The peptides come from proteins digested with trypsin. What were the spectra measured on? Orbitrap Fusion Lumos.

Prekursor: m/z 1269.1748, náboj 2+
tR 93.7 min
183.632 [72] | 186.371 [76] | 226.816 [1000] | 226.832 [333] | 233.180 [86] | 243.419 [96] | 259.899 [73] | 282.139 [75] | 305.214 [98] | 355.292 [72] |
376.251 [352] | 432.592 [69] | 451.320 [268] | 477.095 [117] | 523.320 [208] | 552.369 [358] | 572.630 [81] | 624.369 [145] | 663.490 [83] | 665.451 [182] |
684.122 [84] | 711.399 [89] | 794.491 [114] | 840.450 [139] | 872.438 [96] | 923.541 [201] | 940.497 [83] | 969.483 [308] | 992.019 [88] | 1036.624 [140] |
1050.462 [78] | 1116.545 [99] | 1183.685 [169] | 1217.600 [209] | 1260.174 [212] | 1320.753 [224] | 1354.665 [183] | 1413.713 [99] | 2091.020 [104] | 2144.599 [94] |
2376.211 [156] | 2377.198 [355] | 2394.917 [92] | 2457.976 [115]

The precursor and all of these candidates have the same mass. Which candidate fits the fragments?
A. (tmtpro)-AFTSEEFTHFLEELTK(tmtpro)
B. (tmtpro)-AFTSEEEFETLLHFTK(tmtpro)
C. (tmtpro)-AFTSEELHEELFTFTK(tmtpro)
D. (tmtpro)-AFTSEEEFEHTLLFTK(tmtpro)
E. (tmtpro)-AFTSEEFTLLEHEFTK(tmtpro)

(tmtpro)-AFTSEEFTHFLEELTK(tmtpro), labeled A. Series b and y, matched ions: 18 for A, 8 for B, 8 for C, 8 for D and 11 for E.

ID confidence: 0.99
Fragment annotation: 305.214 whole tag, 376.251 b1, 451.320 y1, 523.320 b2, 552.369 y2, 624.369 b3, 665.451 y3, 711.399 b4, 794.491 y4, 840.450 b5, 872.438 b12^2, 923.541 y5, 969.483 b6, 1036.624 y6, 1116.545 b7, 1183.685 y7, 1217.600 b8, 1260.174 prec-H2O^2, 1320.753 y8, 1354.665 b9